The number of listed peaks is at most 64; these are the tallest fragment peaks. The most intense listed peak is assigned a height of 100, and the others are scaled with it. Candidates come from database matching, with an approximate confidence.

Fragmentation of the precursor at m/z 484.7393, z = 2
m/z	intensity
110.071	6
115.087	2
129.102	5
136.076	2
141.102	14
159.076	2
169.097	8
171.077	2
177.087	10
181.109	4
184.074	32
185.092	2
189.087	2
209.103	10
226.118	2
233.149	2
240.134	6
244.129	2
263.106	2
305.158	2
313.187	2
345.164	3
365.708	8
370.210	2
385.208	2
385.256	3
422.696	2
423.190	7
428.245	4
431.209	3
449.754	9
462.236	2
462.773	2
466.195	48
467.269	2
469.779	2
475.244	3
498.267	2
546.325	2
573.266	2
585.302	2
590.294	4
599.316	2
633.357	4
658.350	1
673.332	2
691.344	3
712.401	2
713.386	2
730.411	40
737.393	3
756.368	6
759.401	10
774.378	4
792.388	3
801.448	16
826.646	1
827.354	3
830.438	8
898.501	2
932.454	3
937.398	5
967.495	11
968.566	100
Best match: KDFAQTTSA (very likely, 90%)
Modified residues: none
Calculated monoisotopic mass: 967.4611 Da
Mass error: +3.1 ppm
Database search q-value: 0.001
Source protein: TATA box-binding protein-associated factor RNA polymerase I subunit A (TAF1A, Q15573)
Organism: Homo sapiens
Precursor neutral mass: 967.464 Da
Order taken from the database: K1-D2, F3-A4, S8-A9
Ions assigned:
y2 177.09
b7-18 774.38
b5 590.29
b7 792.39
b6 691.34
b8-18(2+) 431.21
b4 462.24
b6-18 673.33
y2-18 159.08
b2-18 226.12
b5-17 573.27
b2 244.13
Apparently also in the isolation window: APAPSKGQTL (2+), giving b2 169.10, y2 233.15, b3 240.13, y5 546.33, y6 633.36, y7 730.41, b8 737.39, y8 801.45, y9 898.50

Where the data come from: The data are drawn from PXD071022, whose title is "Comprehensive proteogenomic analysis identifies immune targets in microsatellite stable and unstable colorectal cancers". Source species: Homo sapiens. Sample details: material: primary tumor tissue (large intestine); clinical group: colorectal adenocarcinoma; extract: HLA class I peptides (W6/32 immunoprecipitation). Digestion enzyme: none used. Measured on Orbitrap Ascend.